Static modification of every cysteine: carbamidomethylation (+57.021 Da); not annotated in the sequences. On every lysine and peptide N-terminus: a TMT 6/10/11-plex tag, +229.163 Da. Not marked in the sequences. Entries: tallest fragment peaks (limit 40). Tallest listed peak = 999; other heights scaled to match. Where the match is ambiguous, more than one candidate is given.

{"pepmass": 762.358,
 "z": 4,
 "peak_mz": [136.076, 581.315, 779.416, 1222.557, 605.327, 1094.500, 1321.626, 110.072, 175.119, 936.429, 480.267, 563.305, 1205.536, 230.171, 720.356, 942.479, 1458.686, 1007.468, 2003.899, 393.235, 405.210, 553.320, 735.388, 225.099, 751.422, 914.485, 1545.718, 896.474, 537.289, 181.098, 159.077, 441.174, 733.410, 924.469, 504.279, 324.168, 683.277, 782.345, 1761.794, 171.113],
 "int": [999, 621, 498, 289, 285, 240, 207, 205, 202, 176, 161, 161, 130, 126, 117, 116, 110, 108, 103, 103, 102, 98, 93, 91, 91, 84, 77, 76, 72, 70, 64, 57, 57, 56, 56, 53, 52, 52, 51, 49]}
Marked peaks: 175.119 is y1 | 405.210 is y3 | 504.279 is y4 | 605.327 is y5 | 720.356 is y6 | 936.429 is y8 | 1007.468 is y9 | 1094.500 is y10 | 1222.557 is y11 | 1321.626 is y12 | 1458.686 is y13 | 1545.718 is y14 | 1761.794 is y16 | 2003.899 is y19 | 393.235 is b1 | 480.267 is b2 | 581.315 is b3 | 779.416 is b5 | 942.479 is b6 | 1205.536 is y11-NH3 | 563.305 is b3-H2O | 924.469 is b6-H2O | 553.320 is a3 | 751.422 is a5 | 914.485 is a6 | 159.077 is int TG | 225.099 is int SH | 324.168 is int SHV | 441.174 is int SESH | 110.072 is imm. H | 136.076 is imm. Y | 230.171 is whole tag
Top hit: YSTPTYTGGQSESHVQSASEDTVTER
Confidence: 99%
Theoretical neutral mass: 3045.4002 Da; Intensity explained: 92%; Bond coverage: 19 of 25; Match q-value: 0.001; Source protein: tRNA (guanine(27)-N(2))-dimethyltransferase (TRMT1L, Q7Z2T5); Location: 691-716; Taxon: Homo sapiens; Stretches of unproven order: P4-T5, G8-Q10, S11-E12, S19-E20, T24-E25

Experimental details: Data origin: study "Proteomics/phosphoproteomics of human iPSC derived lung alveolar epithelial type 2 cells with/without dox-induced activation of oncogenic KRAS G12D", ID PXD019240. The sample was sourced from Homo sapiens. Sample conditions: strain: iPSC line with NKX2-1 GFP and SFTPC tdTomato reporters; material: iPSC-derived alveolar epithelial type 2 cells; genotype: doxycycline-inducible KRAS G12D in AAVS1; extract: whole proteome; tmt mix: doxycycline vs vehicle. The sample was digested using trypsin. The peptides were measured on Q Exactive HF-X. Charge deconvolution was applied to those fragments whose charge was readable.